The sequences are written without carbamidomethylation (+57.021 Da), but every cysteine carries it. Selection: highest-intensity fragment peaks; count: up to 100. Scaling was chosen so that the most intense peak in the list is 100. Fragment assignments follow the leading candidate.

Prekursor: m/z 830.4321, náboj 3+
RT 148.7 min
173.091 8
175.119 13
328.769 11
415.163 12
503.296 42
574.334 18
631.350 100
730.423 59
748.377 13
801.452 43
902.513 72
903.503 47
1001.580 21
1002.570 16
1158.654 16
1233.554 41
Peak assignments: 175.119 y1; 503.296 y5; 574.334 y6; 631.350 y7; 730.423 y8; 801.452 y9; 902.513 y10; 1001.580 y11; 748.377 b7; 1233.554 b12; 173.091 internal TA; 415.163 internal PGME
Proposed sequence: APSFPFTPGMEAVGVVTAVGAGLTGR [90%]
Modifications: none
Molecular formula: C112H177N29O33S
Calculated monoisotopic mass: 2488.2784 Da
Backbone bonds with an ion: 10 of 25
From protein: Probable quinone oxidoreductase (LOC100793768, I1LVH0)
Position in protein: 106-131
Protein's organism: Glycine max
Residues the ladder does not order: A1-T7, P8-A12, V13-V15, G22-G25

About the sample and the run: Sample: Glycine max. Sample conditions: material: leaf; setting: growth chamber, vermiculite; time: 28 days after planting. Cleavage enzyme: trypsin. Note that the instrument was Q Exactive HF.